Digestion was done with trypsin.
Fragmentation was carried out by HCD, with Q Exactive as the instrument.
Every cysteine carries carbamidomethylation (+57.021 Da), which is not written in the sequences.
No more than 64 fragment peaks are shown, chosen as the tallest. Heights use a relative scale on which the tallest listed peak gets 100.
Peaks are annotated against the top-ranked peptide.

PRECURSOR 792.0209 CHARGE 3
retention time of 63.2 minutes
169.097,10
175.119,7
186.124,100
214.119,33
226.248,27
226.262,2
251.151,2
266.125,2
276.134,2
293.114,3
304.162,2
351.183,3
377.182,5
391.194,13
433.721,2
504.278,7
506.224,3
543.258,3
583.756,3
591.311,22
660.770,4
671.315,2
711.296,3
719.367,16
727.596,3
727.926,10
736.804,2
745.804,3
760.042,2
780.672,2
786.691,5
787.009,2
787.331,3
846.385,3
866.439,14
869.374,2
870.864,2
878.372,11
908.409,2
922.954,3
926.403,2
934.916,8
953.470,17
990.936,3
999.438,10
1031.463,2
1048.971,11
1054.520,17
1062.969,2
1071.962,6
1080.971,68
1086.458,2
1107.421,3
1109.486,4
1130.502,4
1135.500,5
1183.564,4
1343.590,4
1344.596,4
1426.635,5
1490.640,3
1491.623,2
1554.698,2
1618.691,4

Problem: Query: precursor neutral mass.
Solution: Subtract 1.00728 from the m/z and multiply the result by 3: 2373.041 Da.

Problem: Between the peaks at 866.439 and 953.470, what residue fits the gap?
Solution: The spacing comes out at 87.031. That corresponds to serine (S), residue mass 87.032.

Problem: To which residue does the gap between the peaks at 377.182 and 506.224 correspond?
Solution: Observed 129.042, residue mass 129.043, matched to glutamate (E).

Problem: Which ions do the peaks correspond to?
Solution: 175.119 y1 +R; 304.162 y2 +E; 391.194 y3 +S; 504.278 y4 +I; 591.311 y5 +S; 719.367 y6 +Q; 866.439 y7 +F; 433.721 y7++; 953.470 y8 +S; 1054.520 y9 +T; 1183.564 y10 +E; 1343.590 y11 +C; 1618.691 y13 +QM[+15.9949]; 878.372 y14++ +H; 934.916 y15++ +I; 999.438 y16++ +E; 1080.971 y17++ +Y; 1130.502 y18++ +V; 214.119 b2 +NV; 377.182 b3 +Y; 506.224 b4 +E; 1031.463 b8; 660.770 b10++ +CE; 711.296 b11++ +T; 351.183 y6-H2O++; 1426.635 y12-CH4SO; 736.804 y12-H2O++; 869.374 y14-H2O++; 926.403 y15-NH3++; 1048.971 y17-CH4SO++; 1071.962 y17-H2O++; 186.124 a2; 251.151 internal IH; 266.125 internal HQ; 276.134 internal FQ; 293.114 internal YE; 543.258 internal YEIH; 1344.596 y11 13C

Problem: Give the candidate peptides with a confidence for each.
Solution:
1) NVYEIHQM[+15.9949]CETSFQSISER [confident, 99%]

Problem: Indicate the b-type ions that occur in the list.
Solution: b2, b3, b4, b8, b10 and b11.

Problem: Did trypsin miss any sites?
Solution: Zero missed sites.

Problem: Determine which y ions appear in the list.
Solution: y1, y2, y3, y4, y5, y6, y7, y8, y9, y10, y11, y13, y14, y15, y16, y17 and y18.